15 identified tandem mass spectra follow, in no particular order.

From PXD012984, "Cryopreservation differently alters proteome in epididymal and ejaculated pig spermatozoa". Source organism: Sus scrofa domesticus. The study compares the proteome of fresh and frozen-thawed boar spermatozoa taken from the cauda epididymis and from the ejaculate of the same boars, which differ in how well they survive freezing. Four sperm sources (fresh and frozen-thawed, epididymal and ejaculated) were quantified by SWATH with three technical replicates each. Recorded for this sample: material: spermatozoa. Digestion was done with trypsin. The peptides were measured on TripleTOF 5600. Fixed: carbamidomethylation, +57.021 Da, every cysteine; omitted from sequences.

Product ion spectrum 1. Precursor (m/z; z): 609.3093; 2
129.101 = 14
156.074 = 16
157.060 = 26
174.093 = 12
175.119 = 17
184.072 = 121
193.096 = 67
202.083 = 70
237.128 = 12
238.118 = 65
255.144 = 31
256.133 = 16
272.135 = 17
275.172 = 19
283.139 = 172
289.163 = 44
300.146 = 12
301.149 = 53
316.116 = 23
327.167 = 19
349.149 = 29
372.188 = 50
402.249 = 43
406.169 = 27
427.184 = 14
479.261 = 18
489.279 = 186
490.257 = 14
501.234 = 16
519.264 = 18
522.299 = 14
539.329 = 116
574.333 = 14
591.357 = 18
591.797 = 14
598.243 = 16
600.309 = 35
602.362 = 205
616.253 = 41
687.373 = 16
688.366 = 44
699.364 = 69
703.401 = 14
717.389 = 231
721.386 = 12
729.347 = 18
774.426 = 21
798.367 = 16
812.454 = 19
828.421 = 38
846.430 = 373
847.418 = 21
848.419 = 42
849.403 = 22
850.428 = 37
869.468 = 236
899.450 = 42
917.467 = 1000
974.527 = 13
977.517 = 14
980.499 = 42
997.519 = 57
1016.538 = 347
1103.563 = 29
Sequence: NSVASQNRWR
Confidence: 0.98
Formula: C50H80N20O16
Matched intensity: 52%
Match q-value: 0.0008
Peak annotations: y1+ 175.119, y6+ 846.430, y7+ 917.467, y8+ 1016.538, y9+ 1103.563, b2+ 202.083, b3+ 301.149, b4+ 372.188, y6-H2O+ 828.421, y7-H2O+ 899.450, b2-H2O+ 184.072, b3-H2O+ 283.139, precursor-H2O++ 600.309

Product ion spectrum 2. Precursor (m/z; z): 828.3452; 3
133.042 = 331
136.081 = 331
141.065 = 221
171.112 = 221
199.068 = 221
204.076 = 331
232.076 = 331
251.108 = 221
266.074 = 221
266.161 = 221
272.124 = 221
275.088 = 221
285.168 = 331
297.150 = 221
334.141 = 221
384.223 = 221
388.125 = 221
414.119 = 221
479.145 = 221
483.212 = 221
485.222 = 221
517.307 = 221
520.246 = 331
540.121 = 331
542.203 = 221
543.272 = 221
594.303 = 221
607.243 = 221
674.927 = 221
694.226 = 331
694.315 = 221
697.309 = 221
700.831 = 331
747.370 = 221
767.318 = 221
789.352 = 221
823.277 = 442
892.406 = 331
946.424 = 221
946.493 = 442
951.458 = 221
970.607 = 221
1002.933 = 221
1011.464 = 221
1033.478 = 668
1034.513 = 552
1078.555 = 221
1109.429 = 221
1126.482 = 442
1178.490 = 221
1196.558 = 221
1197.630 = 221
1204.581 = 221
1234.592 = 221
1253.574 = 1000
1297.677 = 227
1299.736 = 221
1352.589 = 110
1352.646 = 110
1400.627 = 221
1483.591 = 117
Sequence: CACSSQEPYFGYSGAFNCLHK
Confidence: 0.90
Formula: C107H151N29O34S3
Matched intensity: 30%
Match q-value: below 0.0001
Peak annotations: y9+ 1033.478, y10+ 1196.558, y11+ 1253.574, y12+ 1400.627, y12++ 700.831, y17++ 1002.933, y19++ 1126.482, b2+ 232.076, b4+ 479.145, b6+ 694.226, b7+ 823.277, y2-H2O+ 266.161, a1+ 133.042

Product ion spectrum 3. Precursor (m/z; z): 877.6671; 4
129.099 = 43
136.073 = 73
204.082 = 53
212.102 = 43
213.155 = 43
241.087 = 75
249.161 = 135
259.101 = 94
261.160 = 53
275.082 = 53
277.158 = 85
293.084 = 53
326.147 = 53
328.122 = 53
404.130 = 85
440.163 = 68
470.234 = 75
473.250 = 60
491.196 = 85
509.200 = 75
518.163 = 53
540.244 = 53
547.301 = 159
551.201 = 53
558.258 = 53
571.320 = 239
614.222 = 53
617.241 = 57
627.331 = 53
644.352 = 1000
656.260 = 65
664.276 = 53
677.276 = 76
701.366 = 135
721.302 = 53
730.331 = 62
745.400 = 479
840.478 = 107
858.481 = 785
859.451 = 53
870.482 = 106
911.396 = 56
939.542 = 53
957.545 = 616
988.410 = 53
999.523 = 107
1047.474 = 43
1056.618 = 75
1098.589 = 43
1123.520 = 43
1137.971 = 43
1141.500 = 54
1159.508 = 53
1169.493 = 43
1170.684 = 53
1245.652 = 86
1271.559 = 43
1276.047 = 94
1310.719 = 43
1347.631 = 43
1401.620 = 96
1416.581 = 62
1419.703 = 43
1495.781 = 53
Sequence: IYEEEGLEKYM[Oxidation]EYQLCNENVVLTPGPAFR
Confidence: 0.90
Formula: C156H235N37O51S2
Matched intensity: 60%
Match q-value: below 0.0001
Peak annotations: y5+ 547.301, y6+ 644.352, y7+ 745.400, y8+ 858.481, y9+ 957.545, y10+ 1056.618, b2+ 277.158, b5+ 664.276, b6+ 721.302, b11+ 1401.620, b14++ 911.396, b18++ 1169.493, b20++ 1276.047, y4-NH3+ 473.250, y6-NH3+ 627.331, y8-H2O+ 840.478, y9-H2O+ 939.542, a2+ 249.161, int CN 275.082, int CNEN 518.163, int YEEE 551.201, immonium Y 136.073

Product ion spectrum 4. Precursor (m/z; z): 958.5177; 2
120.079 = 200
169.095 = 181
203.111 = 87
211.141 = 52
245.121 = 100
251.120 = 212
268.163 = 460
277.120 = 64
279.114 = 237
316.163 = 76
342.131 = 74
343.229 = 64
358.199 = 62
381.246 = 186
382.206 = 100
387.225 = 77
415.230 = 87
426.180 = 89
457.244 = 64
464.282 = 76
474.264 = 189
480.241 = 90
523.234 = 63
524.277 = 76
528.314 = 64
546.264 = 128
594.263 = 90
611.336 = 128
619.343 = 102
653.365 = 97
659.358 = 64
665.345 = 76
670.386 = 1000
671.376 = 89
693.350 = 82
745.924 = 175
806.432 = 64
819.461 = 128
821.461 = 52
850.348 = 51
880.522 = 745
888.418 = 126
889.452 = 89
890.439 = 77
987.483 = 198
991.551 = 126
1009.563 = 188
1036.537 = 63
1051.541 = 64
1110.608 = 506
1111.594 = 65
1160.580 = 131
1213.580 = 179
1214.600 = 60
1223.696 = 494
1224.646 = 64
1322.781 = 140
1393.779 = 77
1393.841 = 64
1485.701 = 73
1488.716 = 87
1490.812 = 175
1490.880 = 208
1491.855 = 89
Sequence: FMFPAVITEPIPVGQAAK
Confidence: 0.99
Formula: C91H142N20O23S
Matched intensity: 72%
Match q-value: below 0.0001
Peak annotations: y5+ 474.264, y7+ 670.386, y9+ 880.522, y10+ 1009.563, y11+ 1110.608, y12+ 1223.696, y13+ 1322.781, y14+ 1393.779, y15+ 1490.880, y15++ 745.924, y16++ 819.461, b2+ 279.114, b3+ 426.180, b4+ 523.234, b5+ 594.263, b6+ 693.350, b7+ 806.432, b9+ 1036.537, y5-NH3+ 457.244, y7-NH3+ 653.365, y10-H2O+ 991.551, b8-H2O+ 889.452, a2+ 251.120, a6+ 665.345, int PA 169.095, int PI 211.141, int PAV 268.163, int FPA 316.163, int PAVI 381.246, int PVGQ 382.206, int FPAV 415.230, int PIPVG 464.282, int PVGQAA 524.277, int PAVITE 611.336, immonium F 120.079

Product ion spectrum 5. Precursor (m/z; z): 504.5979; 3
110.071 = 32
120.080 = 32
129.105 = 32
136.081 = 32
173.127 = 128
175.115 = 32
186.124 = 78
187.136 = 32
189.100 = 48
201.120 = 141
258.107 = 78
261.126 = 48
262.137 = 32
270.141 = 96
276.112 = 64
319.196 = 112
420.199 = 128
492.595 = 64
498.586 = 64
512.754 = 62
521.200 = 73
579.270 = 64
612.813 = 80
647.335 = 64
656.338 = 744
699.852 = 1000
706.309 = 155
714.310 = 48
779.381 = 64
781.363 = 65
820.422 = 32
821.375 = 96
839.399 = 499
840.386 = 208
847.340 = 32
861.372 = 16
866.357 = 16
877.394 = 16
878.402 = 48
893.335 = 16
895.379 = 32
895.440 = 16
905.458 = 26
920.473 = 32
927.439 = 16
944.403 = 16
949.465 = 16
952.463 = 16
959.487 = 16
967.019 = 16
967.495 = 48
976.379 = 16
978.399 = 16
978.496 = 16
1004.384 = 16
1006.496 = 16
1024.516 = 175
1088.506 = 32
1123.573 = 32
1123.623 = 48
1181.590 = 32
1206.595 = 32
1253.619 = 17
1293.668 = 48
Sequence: ISSTVGKPYMETAK
Confidence: 0.99
Formula: C66H110N16O22S
Matched intensity: 70%
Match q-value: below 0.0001
Peak annotations: y3+ 319.196, y5+ 579.270, y7+ 839.399, y7++ 420.199, y8+ 967.495, y9+ 1024.516, y9++ 512.754, y10+ 1123.573, y11++ 612.813, y12++ 656.338, y13++ 699.852, b2+ 201.120, y7-H2O+ 821.375, y8-H2O+ 949.465, y9-H2O+ 1006.496, y11-H2O+ 1206.595, y12-H2O+ 1293.668, y12-H2O++ 647.335, b3-H2O+ 270.141, a2+ 173.127, precursor-H2O+++ 498.586, int GK 186.124, int PYME 521.200

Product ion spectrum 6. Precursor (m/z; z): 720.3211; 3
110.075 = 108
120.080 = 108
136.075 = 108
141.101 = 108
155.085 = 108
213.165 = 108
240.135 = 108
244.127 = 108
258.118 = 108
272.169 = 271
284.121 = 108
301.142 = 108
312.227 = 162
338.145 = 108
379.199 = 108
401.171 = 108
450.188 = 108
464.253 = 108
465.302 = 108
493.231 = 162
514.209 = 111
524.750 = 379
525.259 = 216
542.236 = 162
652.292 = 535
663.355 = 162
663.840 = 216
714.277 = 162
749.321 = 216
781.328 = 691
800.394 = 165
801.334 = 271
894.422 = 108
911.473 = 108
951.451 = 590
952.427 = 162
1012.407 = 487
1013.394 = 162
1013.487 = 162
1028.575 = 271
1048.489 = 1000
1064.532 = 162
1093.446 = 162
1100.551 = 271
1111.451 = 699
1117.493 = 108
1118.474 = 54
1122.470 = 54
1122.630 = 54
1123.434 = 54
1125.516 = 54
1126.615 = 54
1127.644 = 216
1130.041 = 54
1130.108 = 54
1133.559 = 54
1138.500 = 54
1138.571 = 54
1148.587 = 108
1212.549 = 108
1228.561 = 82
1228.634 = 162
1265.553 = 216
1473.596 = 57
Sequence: NPSGHCLMDVPGLEGCYPR
Confidence: 0.90
Formula: C90H139N27O29S3
Matched intensity: 48%
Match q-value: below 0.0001
Peak annotations: y2+ 272.169, y5+ 652.292, y6+ 781.328, y7+ 894.422, y8+ 951.451, y9+ 1048.489, y9++ 524.750, b9+ 1012.407, b10+ 1111.451, b12+ 1265.553, b4-H2O+ 338.145, b7-NH3+ 749.321, b10-H2O+ 1093.446, immonium H 110.075, immonium Y 136.075

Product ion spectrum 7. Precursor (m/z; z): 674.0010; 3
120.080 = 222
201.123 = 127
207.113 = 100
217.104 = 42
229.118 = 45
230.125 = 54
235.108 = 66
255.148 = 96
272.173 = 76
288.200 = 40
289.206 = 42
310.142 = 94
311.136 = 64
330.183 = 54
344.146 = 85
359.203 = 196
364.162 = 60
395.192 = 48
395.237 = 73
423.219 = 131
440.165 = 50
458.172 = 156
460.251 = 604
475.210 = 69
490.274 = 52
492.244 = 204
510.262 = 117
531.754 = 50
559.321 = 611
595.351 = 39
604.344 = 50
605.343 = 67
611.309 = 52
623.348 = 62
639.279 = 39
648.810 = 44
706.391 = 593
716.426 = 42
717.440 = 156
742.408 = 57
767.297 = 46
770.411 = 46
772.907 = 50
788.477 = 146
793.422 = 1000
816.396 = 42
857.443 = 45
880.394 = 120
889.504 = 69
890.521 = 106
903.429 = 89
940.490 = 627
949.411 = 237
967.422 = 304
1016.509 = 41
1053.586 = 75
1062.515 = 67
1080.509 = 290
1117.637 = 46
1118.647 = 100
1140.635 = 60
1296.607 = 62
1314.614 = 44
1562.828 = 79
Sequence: FYM[Oxidation]PPDLSLFSFVTSPR
Confidence: 0.85
Other candidates: YYMPPDLSLFSFVTSPR (confidence 0.15)
Another sequence also explains some of the peaks.
Formula: C96H138N20O26S
Matched intensity: 73%
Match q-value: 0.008
Peak annotations for the leading candidate: y2+ 272.173, y3+ 359.203, y4+ 460.251, y5+ 559.321, y6+ 706.391, y7+ 793.422, y8+ 940.490, y9+ 1053.586, y14+ 1562.828, b2+ 311.136, b3+ 458.172, b6+ 767.297, b7+ 880.394, b8+ 967.422, b9+ 1080.509, b11+ 1314.614, y2-NH3+ 255.148, y14-H2O++ 772.907, b3-H2O+ 440.165, b7-CH4SO+ 816.396, b8-CH4SO+ 903.429, b8-H2O+ 949.411, b9-CH4SO+ 1016.509, b9-H2O+ 1062.515, b11-H2O+ 1296.607, int LS 201.123, int FS-CO 207.113, int DL 229.118, int FS 235.108, int PPD 310.142, immonium F 120.080

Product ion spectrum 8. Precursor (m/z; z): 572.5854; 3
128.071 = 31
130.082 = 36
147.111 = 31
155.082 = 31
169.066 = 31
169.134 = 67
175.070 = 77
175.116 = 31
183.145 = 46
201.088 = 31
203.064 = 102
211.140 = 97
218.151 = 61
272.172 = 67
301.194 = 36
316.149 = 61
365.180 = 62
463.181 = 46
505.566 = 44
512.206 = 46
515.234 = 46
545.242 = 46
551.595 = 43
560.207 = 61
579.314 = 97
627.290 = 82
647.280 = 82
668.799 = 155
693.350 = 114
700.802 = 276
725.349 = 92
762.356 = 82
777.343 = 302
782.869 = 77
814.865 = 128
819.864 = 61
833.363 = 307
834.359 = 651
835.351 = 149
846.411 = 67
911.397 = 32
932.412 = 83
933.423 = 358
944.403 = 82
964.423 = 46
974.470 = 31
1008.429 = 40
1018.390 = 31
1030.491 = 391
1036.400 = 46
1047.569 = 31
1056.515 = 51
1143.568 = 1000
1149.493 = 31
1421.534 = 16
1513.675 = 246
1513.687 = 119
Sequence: SDLM[Oxidation]DRECNTLM[Oxidation]AK
Confidence: 0.99
Formula: C66H114N20O27S3
Matched intensity: 26%
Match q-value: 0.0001
Peak annotations: y1+ 147.111, y2+ 218.151, y3+ 365.180, y5+ 579.314, y6+ 693.350, y10++ 627.290, y11++ 700.802, y12+ 1513.675, y13++ 814.865, b2+ 203.064, b3+ 316.149, b4+ 463.181, b8++ 512.206, y8-H2O+ 964.423, y11-CH4SO++ 668.799, b5-H2O+ 560.207, a2+ 175.070

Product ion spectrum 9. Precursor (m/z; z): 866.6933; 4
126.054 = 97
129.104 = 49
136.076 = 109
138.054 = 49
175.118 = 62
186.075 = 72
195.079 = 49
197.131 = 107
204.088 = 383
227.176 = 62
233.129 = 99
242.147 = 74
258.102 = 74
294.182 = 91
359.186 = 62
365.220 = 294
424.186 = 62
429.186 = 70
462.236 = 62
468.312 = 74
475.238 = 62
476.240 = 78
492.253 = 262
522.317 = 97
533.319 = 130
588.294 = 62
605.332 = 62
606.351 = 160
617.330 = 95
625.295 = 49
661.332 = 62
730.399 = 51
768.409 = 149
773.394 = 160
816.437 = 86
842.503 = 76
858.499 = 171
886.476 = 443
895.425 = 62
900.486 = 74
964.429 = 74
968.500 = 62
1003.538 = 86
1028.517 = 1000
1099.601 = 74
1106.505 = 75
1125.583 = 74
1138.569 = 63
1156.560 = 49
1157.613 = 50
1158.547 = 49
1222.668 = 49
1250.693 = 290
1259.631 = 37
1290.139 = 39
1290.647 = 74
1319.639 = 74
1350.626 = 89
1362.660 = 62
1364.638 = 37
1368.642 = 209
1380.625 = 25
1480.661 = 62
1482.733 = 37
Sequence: KVCGGISALPPVAPAPVIQECYQPYYLPGYR
Confidence: 0.90
Formula: C160H243N39O43S2
Matched intensity: 41%
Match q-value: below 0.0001
Peak annotations: y1+ 175.118, y4+ 492.253, y5+ 605.332, y6+ 768.409, y8+ 1028.517, y9+ 1156.560, y10+ 1319.639, b8+ 773.394, b9+ 886.476, b13+ 1250.693, b13-NH3++ 617.330, int PPV 294.182, int PYY 424.186, immonium Y 136.076

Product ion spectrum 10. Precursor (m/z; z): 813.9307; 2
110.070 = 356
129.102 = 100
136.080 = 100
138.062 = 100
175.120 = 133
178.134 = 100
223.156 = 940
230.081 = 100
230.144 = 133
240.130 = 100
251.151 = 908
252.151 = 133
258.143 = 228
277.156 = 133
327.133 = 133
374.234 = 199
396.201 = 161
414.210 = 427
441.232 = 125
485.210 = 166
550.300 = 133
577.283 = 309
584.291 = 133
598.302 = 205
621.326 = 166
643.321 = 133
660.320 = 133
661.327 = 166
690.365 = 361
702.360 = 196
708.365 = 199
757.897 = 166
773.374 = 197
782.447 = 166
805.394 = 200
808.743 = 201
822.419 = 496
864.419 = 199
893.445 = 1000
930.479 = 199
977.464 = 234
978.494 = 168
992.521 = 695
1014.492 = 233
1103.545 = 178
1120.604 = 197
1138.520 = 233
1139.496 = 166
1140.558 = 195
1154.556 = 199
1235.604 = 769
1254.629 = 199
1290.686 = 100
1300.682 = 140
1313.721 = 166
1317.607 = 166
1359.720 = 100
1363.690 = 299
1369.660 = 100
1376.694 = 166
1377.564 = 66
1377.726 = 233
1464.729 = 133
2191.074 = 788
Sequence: LHSM[Oxidation]IVDLDNVVQK
Confidence: 0.90
Formula: C70H119N19O23S
Matched intensity: 31%
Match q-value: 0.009
Peak annotations: y3+ 374.234, y6+ 702.360, y8+ 930.479, y12+ 1376.694, b2+ 251.151, b4+ 485.210, b5+ 598.302, b10+ 1154.556, y1-H2O+ 129.102, y2-NH3+ 258.143, b11-H2O+ 1235.604, a2+ 223.156, precursor-NH3++ 805.394, immonium H 110.070

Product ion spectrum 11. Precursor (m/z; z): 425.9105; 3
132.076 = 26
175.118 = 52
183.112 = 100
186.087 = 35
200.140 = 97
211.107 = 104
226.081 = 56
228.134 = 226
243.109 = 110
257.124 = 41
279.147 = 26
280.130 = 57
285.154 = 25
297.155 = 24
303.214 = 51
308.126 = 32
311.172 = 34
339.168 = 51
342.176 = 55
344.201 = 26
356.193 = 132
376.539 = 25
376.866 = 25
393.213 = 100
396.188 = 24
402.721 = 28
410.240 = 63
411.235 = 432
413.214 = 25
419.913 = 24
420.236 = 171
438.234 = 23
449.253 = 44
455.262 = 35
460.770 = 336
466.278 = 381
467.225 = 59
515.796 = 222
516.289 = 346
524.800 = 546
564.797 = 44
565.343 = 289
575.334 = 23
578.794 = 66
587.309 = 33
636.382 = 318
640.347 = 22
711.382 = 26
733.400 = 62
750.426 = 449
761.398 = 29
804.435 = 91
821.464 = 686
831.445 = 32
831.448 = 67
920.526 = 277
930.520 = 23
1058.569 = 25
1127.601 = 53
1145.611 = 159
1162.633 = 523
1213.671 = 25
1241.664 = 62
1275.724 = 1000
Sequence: LNQVANAVYKR
Confidence: 0.99
Formula: C56H94N18O16
Matched intensity: 84%
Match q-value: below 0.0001
Peak annotations: y1+ 175.118, y2+ 303.214, y3+ 466.278, y4+ 565.343, y5+ 636.382, y6+ 750.426, y7+ 821.464, y7++ 411.235, y8+ 920.526, y8++ 460.770, y9++ 524.800, y10+ 1162.633, b2+ 228.134, b3+ 356.193, b4+ 455.262, b6+ 640.347, b7+ 711.382, y3-NH3+ 449.253, y6-NH3+ 733.400, y7-NH3+ 804.435, y7-NH3++ 402.721, y9-NH3++ 516.289, y10-NH3+ 1145.611, b2-NH3+ 211.107, b3-NH3+ 339.168, b4-NH3+ 438.234, a2+ 200.140, precursor-NH3+++ 420.236, precursor+ 1275.724, int AN 186.087, int NQ 243.109, int ANA 257.124, int VAN 285.154, int NQV 342.176, int NQVA 413.214

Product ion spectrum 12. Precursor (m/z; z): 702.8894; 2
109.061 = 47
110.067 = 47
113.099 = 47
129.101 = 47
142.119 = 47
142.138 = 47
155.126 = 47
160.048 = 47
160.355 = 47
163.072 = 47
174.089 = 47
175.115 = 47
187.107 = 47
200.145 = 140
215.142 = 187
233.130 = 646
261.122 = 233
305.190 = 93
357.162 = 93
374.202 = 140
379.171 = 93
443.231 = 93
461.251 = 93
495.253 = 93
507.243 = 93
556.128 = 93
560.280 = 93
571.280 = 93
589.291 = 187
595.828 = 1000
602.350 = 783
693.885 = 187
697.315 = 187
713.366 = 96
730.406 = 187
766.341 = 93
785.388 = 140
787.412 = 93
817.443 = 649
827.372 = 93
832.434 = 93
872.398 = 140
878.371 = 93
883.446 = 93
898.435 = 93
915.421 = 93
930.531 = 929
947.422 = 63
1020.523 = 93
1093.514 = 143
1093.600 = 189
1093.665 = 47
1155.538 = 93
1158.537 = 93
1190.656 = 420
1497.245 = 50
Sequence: LTPYLSQPTVASK
Confidence: 0.99
Formula: C64H105N15O20
Matched intensity: 50%
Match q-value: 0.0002
Peak annotations: y6+ 602.350, y7+ 730.406, y8+ 817.443, y9+ 930.531, y10+ 1093.600, y11+ 1190.656, y11++ 595.828, b2+ 215.142, y1-H2O+ 129.101, b8-NH3+ 883.446, precursor-H2O++ 693.885

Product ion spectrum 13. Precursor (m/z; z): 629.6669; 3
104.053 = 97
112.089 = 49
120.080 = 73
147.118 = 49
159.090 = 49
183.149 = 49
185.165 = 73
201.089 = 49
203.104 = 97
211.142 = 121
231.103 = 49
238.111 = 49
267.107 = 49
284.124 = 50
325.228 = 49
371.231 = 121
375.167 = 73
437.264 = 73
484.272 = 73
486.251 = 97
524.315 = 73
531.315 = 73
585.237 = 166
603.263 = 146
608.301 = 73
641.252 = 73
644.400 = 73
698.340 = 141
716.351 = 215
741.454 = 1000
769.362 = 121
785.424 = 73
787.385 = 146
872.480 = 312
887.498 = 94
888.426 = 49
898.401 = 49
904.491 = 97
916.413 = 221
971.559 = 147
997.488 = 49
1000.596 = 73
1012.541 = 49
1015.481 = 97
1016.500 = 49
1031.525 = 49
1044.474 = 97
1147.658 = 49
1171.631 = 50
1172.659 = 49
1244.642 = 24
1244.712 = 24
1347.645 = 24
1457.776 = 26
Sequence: TEAETALAEVMPILEAAK
Confidence: 0.90
Formula: C82H139N19O29S
Matched intensity: 60%
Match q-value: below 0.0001
Peak annotations: y5+ 531.315, y6+ 644.400, y7+ 741.454, y7++ 371.231, y8+ 872.480, y9+ 971.559, y11+ 1171.631, b6+ 603.263, b7+ 716.351, b8+ 787.385, b9+ 916.413, b10+ 1015.481, b3-H2O+ 284.124, b7-H2O+ 698.340, b8-H2O+ 769.362, b9-H2O+ 898.401, b10-H2O+ 997.488, a2+ 203.104, int EA 201.089, immonium M 104.053

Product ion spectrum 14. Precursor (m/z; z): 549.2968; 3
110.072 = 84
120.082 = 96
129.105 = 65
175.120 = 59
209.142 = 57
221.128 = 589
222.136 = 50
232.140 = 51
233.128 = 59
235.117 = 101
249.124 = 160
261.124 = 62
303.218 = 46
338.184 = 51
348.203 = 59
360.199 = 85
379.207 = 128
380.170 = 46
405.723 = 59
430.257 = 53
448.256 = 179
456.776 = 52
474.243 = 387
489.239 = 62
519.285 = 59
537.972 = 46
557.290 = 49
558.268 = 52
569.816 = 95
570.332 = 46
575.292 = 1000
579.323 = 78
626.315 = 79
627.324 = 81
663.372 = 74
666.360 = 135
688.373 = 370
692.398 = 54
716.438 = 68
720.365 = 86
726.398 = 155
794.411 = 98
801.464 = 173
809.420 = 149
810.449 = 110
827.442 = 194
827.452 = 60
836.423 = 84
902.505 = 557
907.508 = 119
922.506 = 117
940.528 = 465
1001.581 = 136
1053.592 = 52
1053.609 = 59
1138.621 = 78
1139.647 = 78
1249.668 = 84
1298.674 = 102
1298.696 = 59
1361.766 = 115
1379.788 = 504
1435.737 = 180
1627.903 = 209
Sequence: LPHPYLDFSKPGFK
Confidence: 0.90
Formula: C81H116N18O19
Matched intensity: 11%
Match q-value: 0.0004
Peak annotations: y4+ 448.256, y6+ 663.372, y7+ 810.449, y7++ 405.723, y11+ 1298.674, y12+ 1435.737, b3+ 348.203, b7+ 836.423, immonium H 110.072, immonium F 120.082

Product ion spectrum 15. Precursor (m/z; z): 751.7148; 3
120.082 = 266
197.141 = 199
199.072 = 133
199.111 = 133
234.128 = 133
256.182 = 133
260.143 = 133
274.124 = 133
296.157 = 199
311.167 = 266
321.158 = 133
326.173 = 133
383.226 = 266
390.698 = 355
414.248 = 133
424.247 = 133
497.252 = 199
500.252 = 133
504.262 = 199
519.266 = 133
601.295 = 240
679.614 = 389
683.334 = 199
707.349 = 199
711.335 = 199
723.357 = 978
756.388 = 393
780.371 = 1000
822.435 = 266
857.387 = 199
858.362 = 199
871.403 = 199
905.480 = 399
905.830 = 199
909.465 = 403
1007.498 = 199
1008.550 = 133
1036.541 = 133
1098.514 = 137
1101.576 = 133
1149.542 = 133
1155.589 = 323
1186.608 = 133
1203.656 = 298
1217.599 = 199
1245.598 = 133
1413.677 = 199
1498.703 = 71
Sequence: VRWDGDQQLFVSVPSTFSGK
Confidence: 0.90
Formula: C102H153N27O31
Matched intensity: 37%
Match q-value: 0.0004
Peak annotations: y7+ 723.357, y8+ 822.435, y9+ 909.465, y10+ 1008.550, y11+ 1155.589, b2+ 256.182, b7+ 857.387, b9+ 1098.514, b10+ 1245.598, b3-H2O+ 424.247, b6-H2O+ 711.335, b12-H2O+ 1413.677, b12-H2O++ 707.349, a10+ 1217.599, int VSVP 383.226, immonium F 120.082